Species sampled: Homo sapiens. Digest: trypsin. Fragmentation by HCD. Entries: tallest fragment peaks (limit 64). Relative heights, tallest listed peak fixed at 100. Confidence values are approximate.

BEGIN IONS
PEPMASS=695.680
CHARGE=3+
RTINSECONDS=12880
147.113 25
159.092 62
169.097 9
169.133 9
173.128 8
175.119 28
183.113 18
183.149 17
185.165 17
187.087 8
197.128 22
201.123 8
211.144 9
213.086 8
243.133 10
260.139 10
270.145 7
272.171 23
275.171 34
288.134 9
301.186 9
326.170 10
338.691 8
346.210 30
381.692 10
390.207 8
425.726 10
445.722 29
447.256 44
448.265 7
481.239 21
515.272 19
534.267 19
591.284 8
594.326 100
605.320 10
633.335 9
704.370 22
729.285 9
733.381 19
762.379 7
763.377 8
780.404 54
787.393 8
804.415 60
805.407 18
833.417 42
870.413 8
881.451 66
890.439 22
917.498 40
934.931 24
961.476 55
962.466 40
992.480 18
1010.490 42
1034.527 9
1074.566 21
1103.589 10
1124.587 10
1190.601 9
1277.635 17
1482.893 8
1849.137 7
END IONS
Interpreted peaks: 147.11 y1 +K, 275.17 y3 +GA, 346.21 y4 +A, 447.26 y5 +T, 594.33 y6 +F, 780.40 y7 +W, 881.45 y8 +T, 1010.49 y9 +E, 169.10 b2 +AP, 534.27 b5 +IDH, 591.28 b6 +G, 704.37 b7 +L, 833.42 b8 +E, 961.48 b9 +Q, 481.24 b9^2, 1074.57 b10 +L, 201.12 y2-NH3, 763.38 y7-NH3, 992.48 y9-H2O, 183.15 int(PI-CO), 211.14 int(PI), 243.13 int(LE), 260.14 int(TW-CO), 288.13 int(TW), 326.17 int(PID), 633.34 int(PIDHGL), 159.09 W immonium
Best candidate: APIDHGLEQLETWFTAGAK picked at isotope +1 (probable)
PTMs: none | Elemental formula: C95H142N24O29 | Monoisotopic mass: 2083.0375 Da | Bonds covered: 14 of 18 | Protein's organism: Homo sapiens | Order not fixed by the main ion series: A1-P2, I3-H5, G17-A18